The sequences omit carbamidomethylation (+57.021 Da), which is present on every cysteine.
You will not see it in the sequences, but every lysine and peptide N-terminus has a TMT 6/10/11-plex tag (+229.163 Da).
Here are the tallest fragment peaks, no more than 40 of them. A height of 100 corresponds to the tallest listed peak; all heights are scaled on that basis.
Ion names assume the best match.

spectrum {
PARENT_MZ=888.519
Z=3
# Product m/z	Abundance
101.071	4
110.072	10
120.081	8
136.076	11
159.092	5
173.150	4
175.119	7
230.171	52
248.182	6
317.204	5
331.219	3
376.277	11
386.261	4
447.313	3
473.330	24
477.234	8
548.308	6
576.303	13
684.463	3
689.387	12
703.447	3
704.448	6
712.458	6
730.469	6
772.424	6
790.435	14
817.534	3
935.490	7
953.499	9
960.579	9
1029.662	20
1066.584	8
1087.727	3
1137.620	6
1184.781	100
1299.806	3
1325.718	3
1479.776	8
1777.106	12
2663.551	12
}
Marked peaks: 101.07: imm. Q, 136.08: imm. Y, 230.17: intact tag, 317.20: b1, 376.28: y1, 473.33: y2, 477.23: b2, 548.31: a3, 576.30: b3, 689.39: b4, 712.46: y5-H2O, 730.47: y5, 772.42: b5-H2O, 790.44: b5, 935.49: b6-H2O, 953.50: b6, 1066.58: b7, 1087.73: y6, 1137.62: b8, 1184.78: y7, 1299.81: y8, 1479.78: b11, 2663.55: precursor
Ranking:
1. SCVITYLAQVDPKGSLPK [high]
Mods: only the fixed ones; Calculated monoisotopic mass: 2662.5336 Da; Bond coverage: 14 of 17; Precursor neutral mass: 2662.535 Da; Order taken from the database: Q9-V10, G14-L16

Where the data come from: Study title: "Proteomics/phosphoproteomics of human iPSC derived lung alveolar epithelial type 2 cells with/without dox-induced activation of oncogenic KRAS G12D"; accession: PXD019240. The biological source of the sample is Homo sapiens. Sample conditions: strain: iPSC line with NKX2-1 GFP and SFTPC tdTomato reporters; material: iPSC-derived alveolar epithelial type 2 cells; genotype: doxycycline-inducible KRAS G12D in AAVS1; extract: whole proteome; tmt mix: doxycycline vs vehicle. Peptides were generated by digestion with trypsin. MS/MS acquired on Q Exactive HF-X. These are deconvoluted peaks, so an ion of higher charge, the precursor included, can appear at its 1+ m/z.